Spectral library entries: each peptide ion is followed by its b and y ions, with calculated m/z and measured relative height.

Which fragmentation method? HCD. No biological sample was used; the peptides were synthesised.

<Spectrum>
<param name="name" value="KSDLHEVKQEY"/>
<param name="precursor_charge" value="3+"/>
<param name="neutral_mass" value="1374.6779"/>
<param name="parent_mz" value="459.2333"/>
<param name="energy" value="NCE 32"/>
<mzs>182.081 216.134 291.156 311.124 331.161 355.677 405.211 439.182 444.245 466.727 523.269 533.288 567.277 580.783 581.304 597.809 624.299 666.346 710.347 795.388 809.415 932.447</mzs>
<intensities>1.00 0.03 0.15 0.07 0.20 0.16 0.17 0.12 0.21 0.37 0.23 0.10 0.32 0.13 0.25 0.05 0.56 0.25 0.11 0.25 0.26 0.10</intensities>
<annotation>"y1+" "b2+" "b5++" "y2+" "b3+" "b6++" "b7++" "y3+" "b4+" "y7++" "y8++" "b9++" "y4+" "y9++" "b5+" "b10++" "y10++" "y5+" "b6+" "y6+" "b7+" "y7+"</annotation>
</Spectrum>

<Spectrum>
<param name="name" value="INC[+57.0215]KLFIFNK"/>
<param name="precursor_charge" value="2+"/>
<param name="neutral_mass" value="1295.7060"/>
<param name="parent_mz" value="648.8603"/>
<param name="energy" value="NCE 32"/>
<mzs>147.113 228.134 261.156 388.165 408.224 455.281 516.260 521.308 535.297 575.807 592.318 629.344 668.377 776.412 781.461 889.496 909.556 1036.565 1069.586 1150.608 1183.629</mzs>
<intensities>0.42 0.38 0.85 0.29 0.81 0.04 0.15 0.37 0.42 0.03 1.00 0.23 0.56 0.34 0.64 0.19 0.39 0.10 0.48 0.05 0.17</intensities>
<annotation>"y1+" "b2+" "y2+" "b3+" "y3+" "y7++" "b4+" "y4+" "y8++" "b9++" "y9++" "b5+" "y5+" "b6+" "y6+" "b7+" "y7+" "b8+" "y8+" "b9+" "y9+"</annotation>
</Spectrum>

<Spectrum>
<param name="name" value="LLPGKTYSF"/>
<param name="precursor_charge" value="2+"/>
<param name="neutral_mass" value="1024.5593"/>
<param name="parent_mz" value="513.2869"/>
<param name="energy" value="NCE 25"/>
<mzs>166.086 227.175 253.118 400.203 456.745 645.324 702.346 799.398</mzs>
<intensities>0.02 0.12 0.01 1.00 0.01 0.01 0.03 0.50</intensities>
<annotation>"y1+" "b2+" "y2+" "y7++" "y8++" "y5+" "y6+" "y7+"</annotation>
</Spectrum>

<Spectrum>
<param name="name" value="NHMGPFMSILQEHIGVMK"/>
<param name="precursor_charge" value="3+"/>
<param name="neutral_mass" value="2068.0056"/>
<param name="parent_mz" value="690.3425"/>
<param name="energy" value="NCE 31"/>
<mzs>147.113 252.109 278.153 342.650 342.697 377.222 383.150 408.170 434.243 440.171 451.686 471.247 527.789 537.224 547.327 564.770 584.331 627.847 684.292 684.386 693.368 761.850 766.902 813.429 815.333 818.392 843.939 846.903 896.437 902.365 909.459 941.487 1015.449 1054.571 1128.533 1167.655 1254.688 1532.796</mzs>
<intensities>0.24 1.00 0.29 0.02 0.06 0.04 0.39 0.06 0.35 0.14 0.10 0.04 0.18 0.02 0.20 0.01 0.04 0.03 0.27 0.25 0.05 0.06 0.02 0.33 0.12 0.02 0.16 0.09 0.06 0.30 0.13 0.40 0.17 0.53 0.06 0.10 0.21 0.02</intensities>
<annotation>"y1+" "b2+" "y2+" "b6++" "y6++" "y3+" "b3+" "b7++" "y4+" "b4+" "b8++" "y8++" "y9++" "b5+" "y5+" "b10++" "y10++" "y11++" "b6+" "y6+" "y12++" "b13++" "y13++" "y7+" "b7+" "b14++" "y15++" "b15++" "b16++" "b8+" "y16++" "y8+" "b9+" "y9+" "b10+" "y10+" "y11+" "y13+"</annotation>
</Spectrum>

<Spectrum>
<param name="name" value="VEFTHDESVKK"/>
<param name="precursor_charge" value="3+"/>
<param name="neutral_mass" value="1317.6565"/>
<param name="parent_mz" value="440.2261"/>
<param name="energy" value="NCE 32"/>
<mzs>147.113 229.118 275.208 421.722 461.308 472.246 545.780 590.351 610.301 705.378 842.437 943.484</mzs>
<intensities>0.77 0.39 0.27 0.70 0.10 0.60 1.00 0.14 0.70 0.48 0.38 0.18</intensities>
<annotation>"y1+" "b2+" "y2+" "y7++" "y4+" "y8++" "y9++" "y5+" "y10++" "y6+" "y7+" "y8+"</annotation>
</Spectrum>

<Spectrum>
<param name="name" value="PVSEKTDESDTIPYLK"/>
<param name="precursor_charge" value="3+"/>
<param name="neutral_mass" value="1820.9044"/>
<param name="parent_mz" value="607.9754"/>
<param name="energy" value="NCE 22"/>
<mzs>147.113 197.128 260.197 379.190 443.711 487.227 520.313 544.741 595.265 633.397 651.807 700.333 705.362 734.445 769.883 781.865 813.399 838.407 849.472 862.933 886.415 936.504 973.447 1065.546 1088.474 1180.573 1189.522 1302.606</mzs>
<intensities>0.03 0.17 0.01 0.05 0.04 0.03 0.21 0.10 0.10 0.03 0.06 0.01 0.04 0.06 0.03 0.01 1.00 0.01 0.04 0.24 0.01 0.06 0.01 0.02 0.03 0.01 0.02 0.01</intensities>
<annotation>"y1+" "b2+" "y2+" "b7++" "b8++" "b9++" "y4+" "b10++" "b11++" "y5+" "b12++" "b13++" "y12++" "y6+" "y13++" "b14++" "y14++" "b15++" "y7+" "y15++" "b8+" "y8+" "b9+" "y9+" "b10+" "y10+" "b11+" "b12+"</annotation>
</Spectrum>

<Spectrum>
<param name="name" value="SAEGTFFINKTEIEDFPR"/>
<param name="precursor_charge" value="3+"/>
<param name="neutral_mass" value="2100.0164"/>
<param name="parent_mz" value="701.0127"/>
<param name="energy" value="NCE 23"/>
<mzs>159.076 175.119 272.172 288.119 332.158 345.140 388.701 419.240 446.188 534.267 567.793 598.801 624.815 663.310 663.322 681.357 719.864 740.325 754.891 776.394 784.386 828.425 853.409 878.949 905.436 907.460 963.960 971.981 1006.484 1007.499 1325.637</mzs>
<intensities>0.49 0.03 0.05 0.22 0.02 0.07 0.12 0.14 0.08 0.20 0.03 0.03 0.22 0.43 0.43 0.32 0.04 0.03 0.50 0.33 0.05 0.65 0.03 0.25 0.12 1.00 0.08 0.97 0.09 0.04 0.03</intensities>
<annotation>"b2+" "y1+" "y2+" "b3+" "y5++" "b4+" "y6++" "y3+" "b5+" "y4+" "y9++" "b11++" "y10++" "y5+" "b12++" "y11++" "b13++" "b7+" "y12++" "y6+" "b14++" "y13++" "b8+" "y14++" "y7+" "y15++" "b17++" "y16++" "y8+" "y17++" "b12+"</annotation>
</Spectrum>

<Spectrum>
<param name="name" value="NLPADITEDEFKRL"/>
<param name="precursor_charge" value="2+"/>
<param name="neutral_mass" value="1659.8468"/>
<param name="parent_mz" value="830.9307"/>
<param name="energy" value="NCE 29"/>
<mzs>228.134 288.203 325.187 396.224 416.298 468.743 511.251 519.267 563.366 575.809 624.335 633.322 668.841 692.409 717.367 765.383 773.909 807.436 936.479 1037.526 1150.610 1265.637 1336.674 1433.727</mzs>
<intensities>0.07 0.02 0.02 0.01 0.01 0.01 0.02 0.01 0.02 0.01 0.01 0.04 0.02 0.03 1.00 0.01 0.04 0.04 0.04 0.14 0.05 0.06 0.04 0.25</intensities>
<annotation>"b2+" "y2+" "b3+" "b4+" "y3+" "y7++" "b5+" "y8++" "y4+" "y9++" "b6+" "y10++" "y11++" "y5+" "y12++" "b13++" "y13++" "y6+" "y7+" "y8+" "y9+" "y10+" "y11+" "y12+"</annotation>
</Spectrum>

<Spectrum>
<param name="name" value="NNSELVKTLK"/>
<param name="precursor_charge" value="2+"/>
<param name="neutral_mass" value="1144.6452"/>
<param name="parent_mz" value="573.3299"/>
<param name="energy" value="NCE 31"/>
<mzs>147.113 229.093 260.197 316.125 361.245 445.168 459.287 489.340 516.308 558.252 588.408 657.320 701.492 830.535 886.463 917.567 999.547 1031.609</mzs>
<intensities>0.32 0.69 0.14 0.13 0.29 0.10 0.16 0.35 0.37 0.08 0.34 0.05 0.45 0.46 0.12 1.00 0.04 0.05</intensities>
<annotation>"y1+" "b2+" "y2+" "b3+" "y3+" "b4+" "y8++" "y4+" "y9++" "b5+" "y5+" "b6+" "y6+" "y7+" "b8+" "y8+" "b9+" "y9+"</annotation>
</Spectrum>

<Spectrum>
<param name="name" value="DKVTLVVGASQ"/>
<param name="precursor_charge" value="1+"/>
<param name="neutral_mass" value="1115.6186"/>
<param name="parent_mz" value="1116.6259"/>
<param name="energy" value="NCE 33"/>
<mzs>147.076 234.108 244.129 343.198 362.167 444.245 461.235 557.329 560.304 656.398 755.466 812.488 883.525 970.557</mzs>
<intensities>0.07 0.17 0.23 0.35 0.08 0.20 0.17 0.63 0.13 1.00 0.46 0.12 0.23 0.09</intensities>
<annotation>"y1+" "y2+" "b2+" "b3+" "y4+" "b4+" "y5+" "b5+" "y6+" "b6+" "b7+" "b8+" "b9+" "b10+"</annotation>
</Spectrum>

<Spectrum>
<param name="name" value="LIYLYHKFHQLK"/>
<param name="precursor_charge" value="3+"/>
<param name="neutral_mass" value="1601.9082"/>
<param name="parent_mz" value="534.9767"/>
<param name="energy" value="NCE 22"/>
<mzs>147.113 227.175 260.197 263.161 388.255 390.239 400.742 469.272 503.323 525.314 539.808 550.804 607.346 608.337 672.383 688.877 728.909 745.419 800.478</mzs>
<intensities>0.01 0.15 0.01 0.01 0.01 0.02 0.01 0.01 0.01 0.01 0.01 0.06 0.06 0.01 0.01 1.00 0.01 0.11 0.01</intensities>
<annotation>"y1+" "b2+" "y2+" "y4++" "y3+" "b3+" "y6++" "y7++" "b4+" "y4+" "b8++" "y8++" "y9++" "b9++" "y5+" "y10++" "b11++" "y11++" "y6+"</annotation>
</Spectrum>